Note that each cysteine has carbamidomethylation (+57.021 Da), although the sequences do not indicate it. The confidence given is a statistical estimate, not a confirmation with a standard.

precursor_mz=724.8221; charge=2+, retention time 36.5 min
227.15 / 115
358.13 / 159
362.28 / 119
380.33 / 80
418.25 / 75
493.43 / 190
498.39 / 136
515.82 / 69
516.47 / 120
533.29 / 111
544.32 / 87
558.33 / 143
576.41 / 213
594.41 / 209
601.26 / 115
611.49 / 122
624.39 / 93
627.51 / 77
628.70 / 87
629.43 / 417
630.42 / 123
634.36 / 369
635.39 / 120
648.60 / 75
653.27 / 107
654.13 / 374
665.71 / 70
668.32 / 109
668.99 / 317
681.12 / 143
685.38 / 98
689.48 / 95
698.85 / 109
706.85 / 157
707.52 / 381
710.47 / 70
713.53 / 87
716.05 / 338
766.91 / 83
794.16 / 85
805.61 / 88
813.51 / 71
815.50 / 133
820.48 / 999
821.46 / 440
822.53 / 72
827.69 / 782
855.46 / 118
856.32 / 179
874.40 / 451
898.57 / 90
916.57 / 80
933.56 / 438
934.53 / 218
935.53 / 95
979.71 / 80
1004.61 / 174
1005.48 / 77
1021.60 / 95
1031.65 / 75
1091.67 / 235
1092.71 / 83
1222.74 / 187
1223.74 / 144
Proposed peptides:
1) PEMSAIWTDENR 0.99
Elemental formula: C61H93N17O22S
Cleavages seen: 8 of 11
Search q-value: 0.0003
Observed mass: 1447.630 Da
Order not fixed by the main ion series: P1-E2, E10-R12
Peak annotations: y3 = 418.25; y4 = 533.29; y5 = 634.36; y6 = 820.48; y7 = 933.56; y8 = 1004.61; y9 = 1091.67; y10 = 1222.74; b2 = 227.15; b3 = 358.13; b6 = 629.43; b7 = 815.50; b8 = 916.57; b9 = 1031.65; b5-H2O = 498.39; b6-H2O = 611.49; b8-H2O = 898.57; precursor-H2O^2 = 716.05; b6 13C = 630.42; y5 13C = 635.39; y6 13C = 821.46; y7 13C = 934.53; y8 13C = 1005.48; y9 13C = 1092.71; y10 13C = 1223.74

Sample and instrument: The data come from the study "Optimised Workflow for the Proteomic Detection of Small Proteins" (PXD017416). The sample was sourced from Bacillus subtilis subsp. subtilis str. 168. The sample: strain: 168 trp+; material: cells (intracellular proteins); extract: Arg-C digest; method: LTQ Orbitrap Elite, CID. Spectra were acquired by CID fragmentation. Fragments were measured at unit resolution, so match them within 0.5 m/z.